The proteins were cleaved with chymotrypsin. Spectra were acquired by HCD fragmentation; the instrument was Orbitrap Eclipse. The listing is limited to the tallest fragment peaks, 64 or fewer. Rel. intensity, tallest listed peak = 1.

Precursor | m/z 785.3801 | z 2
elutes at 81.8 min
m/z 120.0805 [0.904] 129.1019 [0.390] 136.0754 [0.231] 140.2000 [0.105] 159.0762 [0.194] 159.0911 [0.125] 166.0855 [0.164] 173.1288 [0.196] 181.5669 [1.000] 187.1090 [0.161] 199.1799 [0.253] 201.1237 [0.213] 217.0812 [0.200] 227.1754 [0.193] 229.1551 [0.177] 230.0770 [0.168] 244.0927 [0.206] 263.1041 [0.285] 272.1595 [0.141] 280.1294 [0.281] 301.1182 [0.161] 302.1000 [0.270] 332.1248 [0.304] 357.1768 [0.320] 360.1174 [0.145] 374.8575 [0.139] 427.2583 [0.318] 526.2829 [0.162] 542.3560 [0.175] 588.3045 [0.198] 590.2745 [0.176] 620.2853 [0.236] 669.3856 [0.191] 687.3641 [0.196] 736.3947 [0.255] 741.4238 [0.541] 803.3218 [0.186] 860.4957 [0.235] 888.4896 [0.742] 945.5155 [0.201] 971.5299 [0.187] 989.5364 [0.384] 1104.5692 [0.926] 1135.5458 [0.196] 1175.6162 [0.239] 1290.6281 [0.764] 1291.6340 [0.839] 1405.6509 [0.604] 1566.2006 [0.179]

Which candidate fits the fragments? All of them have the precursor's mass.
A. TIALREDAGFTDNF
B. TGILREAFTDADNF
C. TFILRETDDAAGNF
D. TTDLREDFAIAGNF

B (TGILREAFTDADNF). Per candidate, the matched b and y ions number 5 for A, 10 for B, 3 for C and 3 for D.

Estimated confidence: 99%
Fragment matches:
imm F 120.0805
b2 159.0762
y1 166.0855
y2-NH3 263.1041
b3 272.1595
y2 280.1294
int. DAD 302.1000
b11^2 588.3045
b7 741.4238
a8 860.4957
b8 888.4896
b9-H2O 971.5299
b9 989.5364
b10 1104.5692
b12 1290.6281
b12 iso1 1291.6340